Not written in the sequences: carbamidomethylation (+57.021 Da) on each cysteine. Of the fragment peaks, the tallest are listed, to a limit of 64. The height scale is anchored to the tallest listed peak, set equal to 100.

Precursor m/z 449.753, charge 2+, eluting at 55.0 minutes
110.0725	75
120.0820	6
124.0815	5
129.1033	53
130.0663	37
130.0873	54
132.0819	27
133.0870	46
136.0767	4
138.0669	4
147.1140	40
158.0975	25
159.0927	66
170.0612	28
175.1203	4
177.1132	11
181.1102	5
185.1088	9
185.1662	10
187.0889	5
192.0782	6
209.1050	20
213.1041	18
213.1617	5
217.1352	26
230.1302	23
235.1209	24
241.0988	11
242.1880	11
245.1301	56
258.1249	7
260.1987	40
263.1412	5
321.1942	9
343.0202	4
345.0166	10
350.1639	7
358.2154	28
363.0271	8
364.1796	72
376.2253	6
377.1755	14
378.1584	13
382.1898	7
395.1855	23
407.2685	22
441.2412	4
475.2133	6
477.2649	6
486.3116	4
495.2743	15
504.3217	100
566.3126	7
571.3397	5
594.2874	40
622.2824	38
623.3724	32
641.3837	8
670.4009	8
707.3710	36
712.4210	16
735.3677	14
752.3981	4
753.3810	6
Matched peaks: 110.0725 [Imm-H]; 120.0820 [Imm-F]; 129.1033 [y1-H2O]; 130.0873 [y1-NH3]; 147.1140 [y1]; 159.0927 [Imm-W]; 230.1302 [a2]; 242.1880 [y2-H2O]; 258.1249 [b2]; 260.1987 [y2]; 321.1942 [y5 2+]; 358.2154 [int PFL]; 377.1755 [b3-H2O]; 382.1898 [int HPF]; 395.1855 [b3]; 407.2685 [y3]; 441.2412 [precursor-NH3 2+]; 486.3116 [y4-H2O]; 495.2743 [int HPFL]; 504.3217 [y4]; 641.3837 [y5]; 712.4210 [y6]; 752.3981 [b6]
Top hit: WAHPFLK - 99%
Explained intensity: 47%; Backbone bonds with an ion: 6 of 6; Source protein: Acetyl-coenzyme A thioesterase (ACOT12, Q8WYK0); Location: 222-228; Residues the ladder does not order: none

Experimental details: The material is from Homo sapiens. Fragmentation was carried out by HCD.